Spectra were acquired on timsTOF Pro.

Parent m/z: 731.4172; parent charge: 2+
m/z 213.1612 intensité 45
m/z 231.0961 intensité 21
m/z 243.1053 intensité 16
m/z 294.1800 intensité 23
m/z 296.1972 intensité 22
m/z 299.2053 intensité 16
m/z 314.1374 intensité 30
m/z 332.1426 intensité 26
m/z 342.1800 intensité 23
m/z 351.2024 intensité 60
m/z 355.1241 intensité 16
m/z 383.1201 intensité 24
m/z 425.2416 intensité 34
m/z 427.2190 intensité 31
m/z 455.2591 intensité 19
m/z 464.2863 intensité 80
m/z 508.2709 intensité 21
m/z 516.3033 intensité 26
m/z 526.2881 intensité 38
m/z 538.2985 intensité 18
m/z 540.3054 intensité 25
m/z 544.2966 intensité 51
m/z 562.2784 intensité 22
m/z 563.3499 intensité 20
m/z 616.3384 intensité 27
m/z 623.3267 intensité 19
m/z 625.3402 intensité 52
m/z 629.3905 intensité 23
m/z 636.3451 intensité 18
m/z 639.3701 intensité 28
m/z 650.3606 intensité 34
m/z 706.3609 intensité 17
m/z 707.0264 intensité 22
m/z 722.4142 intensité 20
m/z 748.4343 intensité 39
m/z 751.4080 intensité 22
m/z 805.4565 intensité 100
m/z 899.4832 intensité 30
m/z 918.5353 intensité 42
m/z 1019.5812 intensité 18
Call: VITETLGGQVLGKF
Probability correct: 99%
Mods: none; Monoisotopic mass: 1460.8239 Da; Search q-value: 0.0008; Measured neutral mass: 1460.820 Da; Cleavage: one end was not made by the enzyme
Fragment assignments: 294.1800 is y2+ +KF; 351.2024 is y3+ +G; 464.2863 is y4+ +L; 563.3499 is y5+ +V; 748.4343 is y7+ +GQ; 805.4565 is y8+ +G; 918.5353 is y9+ +L; 1019.5812 is y10+ +T; 625.3402 is y12++ +TE; 213.1612 is b2+ +VI; 544.2966 is b5+ +TET; 899.4832 is b9+; 616.3384 is y12-H2O++; 296.1972 is b3-H2O+; 425.2416 is b4-H2O+; 526.2881 is b5-H2O+; 639.3701 is b6-H2O+; 516.3033 is a5+; 722.4142 is prec-H2O++; 231.0961 is TE internal; 299.2053 is LGK internal; 332.1426 is TET internal